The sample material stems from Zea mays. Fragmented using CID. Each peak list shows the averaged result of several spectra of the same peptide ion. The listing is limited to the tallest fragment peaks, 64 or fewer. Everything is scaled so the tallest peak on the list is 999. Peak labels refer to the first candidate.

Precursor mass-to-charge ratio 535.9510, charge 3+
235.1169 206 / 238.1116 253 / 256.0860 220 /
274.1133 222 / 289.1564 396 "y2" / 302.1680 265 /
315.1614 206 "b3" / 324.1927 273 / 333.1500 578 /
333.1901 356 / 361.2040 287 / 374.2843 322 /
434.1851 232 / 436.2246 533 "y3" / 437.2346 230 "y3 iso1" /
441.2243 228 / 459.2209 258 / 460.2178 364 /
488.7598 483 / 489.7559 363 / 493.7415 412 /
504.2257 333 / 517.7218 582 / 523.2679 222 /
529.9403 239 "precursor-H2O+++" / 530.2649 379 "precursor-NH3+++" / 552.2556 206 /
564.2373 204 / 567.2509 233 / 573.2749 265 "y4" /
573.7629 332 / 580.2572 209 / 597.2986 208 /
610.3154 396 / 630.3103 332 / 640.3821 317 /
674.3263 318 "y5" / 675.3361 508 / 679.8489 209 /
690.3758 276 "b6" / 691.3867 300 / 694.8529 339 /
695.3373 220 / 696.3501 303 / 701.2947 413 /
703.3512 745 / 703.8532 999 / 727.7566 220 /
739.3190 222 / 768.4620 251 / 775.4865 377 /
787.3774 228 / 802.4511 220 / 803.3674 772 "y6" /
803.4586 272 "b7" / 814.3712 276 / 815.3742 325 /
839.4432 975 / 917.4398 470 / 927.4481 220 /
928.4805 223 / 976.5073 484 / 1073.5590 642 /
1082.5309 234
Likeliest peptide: KGEVIYLETHFNR (very high)
Mods: none
Chemical formula: C73H112N20O21
Theoretical neutral mass: 1604.8311 Da
Explained intensity: 18%
Residues whose order the peaks leave open: K1-E3, V4-Y6, N12-R13